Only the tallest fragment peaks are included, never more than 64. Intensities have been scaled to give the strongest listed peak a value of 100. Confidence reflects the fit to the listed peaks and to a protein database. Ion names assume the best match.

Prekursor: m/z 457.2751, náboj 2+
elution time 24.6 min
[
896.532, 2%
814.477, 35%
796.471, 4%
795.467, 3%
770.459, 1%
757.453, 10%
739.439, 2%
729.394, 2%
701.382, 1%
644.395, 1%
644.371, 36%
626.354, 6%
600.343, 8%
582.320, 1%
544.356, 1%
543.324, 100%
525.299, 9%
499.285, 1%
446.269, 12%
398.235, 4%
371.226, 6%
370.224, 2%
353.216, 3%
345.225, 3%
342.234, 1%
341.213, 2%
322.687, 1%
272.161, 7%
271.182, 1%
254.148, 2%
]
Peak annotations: 345.225: y3 +AVR | 446.269: y4 +T | 543.324: y5 +P | 272.161: y5 2+ | 644.371: y6 +T | 322.687: y6 2+ | 757.453: y7 +L | 814.477: y8 +G | 371.226: b4 | 739.439: b8 | 626.354: y6-H2O | 370.224: y7-H2O 2+ | 796.471: y8-H2O | 353.216: b4-H2O
What it could be: {"VGLTPTAVR": "firm, 99%"}
Modifications: none | Molecular formula: C40H72N12O12 | Cleavages seen: 7 of 8 | Source protein: Alanine dehydrogenase (CCNA_03689, A0A0H3CC84) | Position in protein: 16-24 | Observed mass: 912.536 Da | Residues the ladder does not order: A7-V8

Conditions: The specimen is from Caulobacter vibrioides NA1000. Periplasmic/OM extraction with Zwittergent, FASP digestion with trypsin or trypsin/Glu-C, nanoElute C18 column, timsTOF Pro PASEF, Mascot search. Experimental condition: strain: NA1000; medium: PYE. Digestion protease: trypsin. Recorded on timsTOF Pro.